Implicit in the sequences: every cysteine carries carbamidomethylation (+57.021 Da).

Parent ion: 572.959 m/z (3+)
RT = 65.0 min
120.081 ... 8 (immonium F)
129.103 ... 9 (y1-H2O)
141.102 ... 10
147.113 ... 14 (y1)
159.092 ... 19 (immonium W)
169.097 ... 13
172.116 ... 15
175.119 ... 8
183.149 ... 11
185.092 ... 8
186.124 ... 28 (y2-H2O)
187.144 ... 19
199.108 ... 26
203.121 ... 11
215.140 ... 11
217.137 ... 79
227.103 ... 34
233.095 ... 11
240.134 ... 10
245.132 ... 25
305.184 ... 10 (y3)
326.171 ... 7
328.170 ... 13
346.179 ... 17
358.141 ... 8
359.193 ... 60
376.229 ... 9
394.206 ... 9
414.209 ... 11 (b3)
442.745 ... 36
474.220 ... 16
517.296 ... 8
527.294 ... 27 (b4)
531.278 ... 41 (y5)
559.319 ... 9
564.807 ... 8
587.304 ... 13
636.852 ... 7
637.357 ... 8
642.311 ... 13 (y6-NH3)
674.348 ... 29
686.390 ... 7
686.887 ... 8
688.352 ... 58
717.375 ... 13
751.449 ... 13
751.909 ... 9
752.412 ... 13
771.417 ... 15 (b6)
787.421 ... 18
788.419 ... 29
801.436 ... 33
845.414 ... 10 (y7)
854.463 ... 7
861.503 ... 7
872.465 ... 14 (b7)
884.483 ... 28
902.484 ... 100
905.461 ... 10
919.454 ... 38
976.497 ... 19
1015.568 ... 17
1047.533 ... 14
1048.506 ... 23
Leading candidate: RQELPFTWQPETGK, fairly high, 90%
PTMs: none; Formula: C78H117N21O23; Bond coverage: 7 of 13; Observed mass: 1715.855 Da; Order not fixed by the main ion series: R1-E3, P5-F6, W8-Q9, P10-E11, T12-G13
Another precursor seems to contribute: MLTITIDPDK, charge 2, m/z 573.81; its peaks: 245.13 b2, 346.18 b3, 359.19 y3, 474.22 y4, 587.30 y5, 688.35 y6, 788.42 b7, 801.44 y7, 902.48 y8, 1015.57 y9

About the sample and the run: Taxon: Moorella thermoacetica ATCC 39073. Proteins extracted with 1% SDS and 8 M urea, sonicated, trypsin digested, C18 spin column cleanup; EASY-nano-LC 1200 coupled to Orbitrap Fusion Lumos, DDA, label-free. The sample: strain: ATCC 39073. The protein sample was treated with trypsin for digestion. The fragmentation method was HCD, and the measurements were made on Orbitrap Fusion Lumos.